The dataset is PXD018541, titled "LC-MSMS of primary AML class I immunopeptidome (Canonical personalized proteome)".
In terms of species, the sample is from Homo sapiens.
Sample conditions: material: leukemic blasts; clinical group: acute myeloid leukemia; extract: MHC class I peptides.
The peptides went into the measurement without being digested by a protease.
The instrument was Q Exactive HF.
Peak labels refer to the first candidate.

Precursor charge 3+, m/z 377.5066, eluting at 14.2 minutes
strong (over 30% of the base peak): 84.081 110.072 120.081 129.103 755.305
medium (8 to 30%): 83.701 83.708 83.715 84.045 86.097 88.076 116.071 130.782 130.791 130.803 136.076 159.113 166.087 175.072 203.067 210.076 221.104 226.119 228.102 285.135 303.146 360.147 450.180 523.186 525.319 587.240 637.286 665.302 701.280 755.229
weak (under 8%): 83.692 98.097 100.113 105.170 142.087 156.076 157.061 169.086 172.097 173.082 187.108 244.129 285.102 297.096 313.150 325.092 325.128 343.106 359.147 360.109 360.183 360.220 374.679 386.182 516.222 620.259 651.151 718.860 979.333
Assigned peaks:
mz,ion
84.08,K-NH3 immonium
120.08,F immonium
110.07,H immonium
303.15,y2
637.29,y5-CH4SO
166.09,y1
159.11,a2
587.24,y4
285.14,y2-H2O
701.28,y5
450.18,y3
187.11,b2
516.22,y8++
386.18,y3-CH4SO
Proposed sequence: VSDKNHM[+15.9949]HF (confidence 99%)
Elemental formula: C48H71N15O15S; Theoretical neutral mass: 1129.4975 Da; Precursor mass error: +0.4 ppm; Share of listed intensity explained: 33%; Bond coverage: 7 of 8; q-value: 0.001; From protein: FACT complex subunit SPT16 (SUPT16H, Q9Y5B9); Position in protein: 260-268; Taxon: Homo sapiens; Precursor neutral mass: 1129.498 Da